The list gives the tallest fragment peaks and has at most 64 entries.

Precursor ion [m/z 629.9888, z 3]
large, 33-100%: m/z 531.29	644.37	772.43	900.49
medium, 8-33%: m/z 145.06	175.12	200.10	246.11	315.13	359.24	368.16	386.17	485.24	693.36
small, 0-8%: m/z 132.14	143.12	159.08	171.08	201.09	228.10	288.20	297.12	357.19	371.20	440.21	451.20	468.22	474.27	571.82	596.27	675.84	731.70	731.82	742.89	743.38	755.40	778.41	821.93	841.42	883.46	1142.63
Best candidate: SGTSAVENK(gg)QQIGDAIR, probability 0.99
Formula: C76H130N26O30
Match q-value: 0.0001
Taxon: Mus musculus
Order not fixed by the main ion series: S1-G2, E7-N8
Peaks accounted for: {"y1": 175.12, "y2": 288.20, "y3": 359.24, "y4": 474.27, "y5": 531.29, "y6": 644.37, "y7": 772.43, "y8": 900.49, "y9": 1142.63, "y9++": 571.82, "y11++": 693.36, "y12++": 742.89, "y13++": 778.41, "y14++": 821.93, "b2": 145.06, "b3": 246.11, "y7-NH3": 755.40, "y8-NH3": 883.46, "b3-H2O": 228.10, "b4-H2O": 315.13, "b5-H2O": 386.17, "b6-H2O": 485.24, "int GT": 159.08, "int NK(gg)": 357.19}

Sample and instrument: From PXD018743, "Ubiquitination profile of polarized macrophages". The biological source of the sample is Mus musculus. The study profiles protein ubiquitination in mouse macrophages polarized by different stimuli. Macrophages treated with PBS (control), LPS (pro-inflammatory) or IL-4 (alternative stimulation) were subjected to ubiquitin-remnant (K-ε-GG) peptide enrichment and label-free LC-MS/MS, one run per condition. Sample conditions: material: macrophages; treatment: lipopolysaccharide; extract: K-ε-GG ubiquitin remnant peptide enrichment. Protein digestion was performed with trypsin. Precursors were fragmented using HCD; instrument: Q Exactive.